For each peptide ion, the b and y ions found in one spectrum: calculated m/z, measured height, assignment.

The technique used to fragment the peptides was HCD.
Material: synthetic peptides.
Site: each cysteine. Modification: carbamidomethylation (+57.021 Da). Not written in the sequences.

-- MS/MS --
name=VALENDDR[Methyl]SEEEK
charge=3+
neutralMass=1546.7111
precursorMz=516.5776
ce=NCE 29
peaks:
147.113=4 (y1)
171.113=16 (b2)
276.155=6 (y2)
405.198=2 (y3)
453.712=6 (y7^2+)
511.225=1 (y8^2+)
568.247=16 (y9^2+)
632.768=36 (y10^2+)
689.310=100 (y11^2+)
724.829=76 (y12^2+)
791.389=3 (y6)
906.416=1 (y7)
1021.443=1 (y8)
1135.486=2 (y9)

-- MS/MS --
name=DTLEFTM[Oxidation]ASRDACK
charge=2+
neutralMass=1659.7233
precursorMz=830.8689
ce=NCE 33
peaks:
147.113=42 (y1)
217.082=95 (b2)
307.143=63 (y2)
330.166=61 (b3)
378.181=53 (y3)
459.209=83 (b4)
493.208=24 (y4)
528.234=14 (y9^2+)
601.768=44 (y10^2+)
606.277=12 (b5)
649.309=29 (y5)
666.290=49 (y11^2+)
707.325=12 (b6)
722.832=34 (y12^2+)
736.341=47 (y6)
773.355=29 (y13^2+)
807.378=80 (y7)
954.413=56 (y8)
1055.461=100 (y9)
1168.530=12 (b10)
1202.529=90 (y10)
1283.557=25 (b11)
1331.572=51 (y11)
1354.594=19 (b12)
1514.625=12 (b13)

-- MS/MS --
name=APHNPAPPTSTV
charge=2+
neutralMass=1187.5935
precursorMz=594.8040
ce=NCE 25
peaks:
118.086=4 (y1)
219.134=35 (y2)
306.166=12 (y3)
343.174=5 (b7^2+)
391.701=5 (b8^2+)
407.214=1 (y4)
420.199=30 (b4)
485.741=15 (b10^2+)
504.266=15 (y5)
517.252=5 (b5)
536.265=46 (b11^2+)
559.285=1 (y11^2+)
588.289=92 (b6)
601.319=100 (y6)
685.342=9 (b7)
769.409=4 (y8)
782.394=2 (b8)
883.452=24 (y9)
970.474=23 (b10)
1071.522=4 (b11)

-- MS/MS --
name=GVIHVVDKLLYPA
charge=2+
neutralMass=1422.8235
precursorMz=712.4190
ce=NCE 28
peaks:
187.108=100 (y2)
350.171=22 (y3)
407.240=12 (b4)
481.295=3 (b9^2+)
506.309=17 (b5)
537.837=8 (b10^2+)
577.832=13 (y10^2+)
605.377=34 (b6)
619.369=23 (b11^2+)
634.374=5 (y11^2+)
667.895=4 (b12^2+)
704.434=2 (y6)
720.404=6 (b7)
819.461=1 (y7)
848.499=4 (b8)
918.529=7 (y8)
961.583=7 (b9)
1017.598=4 (y9)
1074.667=19 (b10)
1154.657=2 (y10)
1237.730=44 (b11)

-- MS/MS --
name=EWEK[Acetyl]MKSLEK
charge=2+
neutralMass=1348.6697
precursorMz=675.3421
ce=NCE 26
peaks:
147.113=62 (y1)
276.155=37 (y2)
316.129=14 (b2)
389.239=8 (y3)
453.260=9 (y7^2+)
476.271=54 (y4)
517.781=44 (y8^2+)
604.366=41 (y5)
610.821=69 (y9^2+)
615.277=12 (b4)
735.407=80 (y6)
905.512=69 (y7)
961.445=9 (b7)
1034.555=100 (y8)
1074.529=12 (b8)
1203.571=50 (b9)

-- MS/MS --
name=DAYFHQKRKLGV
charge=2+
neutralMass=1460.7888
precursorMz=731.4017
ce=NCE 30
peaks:
187.071=10 (b2)
288.192=3 (y3)
350.135=53 (b3)
414.774=2 (y7^2+)
416.287=15 (y4)
483.304=74 (y8^2+)
497.203=5 (b4)
523.762=3 (b8^2+)
556.838=80 (y9^2+)
572.388=29 (y5)
587.809=45 (b9^2+)
634.262=22 (b5)
638.370=56 (y10^2+)
644.352=80 (b10^2+)
672.862=26 (b11^2+)
673.888=100 (y11^2+)
700.483=47 (y6)
762.321=20 (b6)
828.541=67 (y7)
890.416=6 (b7)
965.600=63 (y8)
1046.517=7 (b8)
1112.669=23 (y9)
1174.612=2 (b9)
1275.732=3 (y10)

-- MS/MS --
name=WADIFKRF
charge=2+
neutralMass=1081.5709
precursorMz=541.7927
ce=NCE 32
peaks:
166.086=30 (y1)
258.124=13 (b2)
322.187=10 (y2)
373.151=20 (b3)
413.235=10 (y6^2+)
448.753=29 (y7^2+)
450.282=18 (y3)
459.253=6 (b7^2+)
597.351=45 (y4)
710.435=39 (y5)
825.462=100 (y6)
896.499=80 (y7)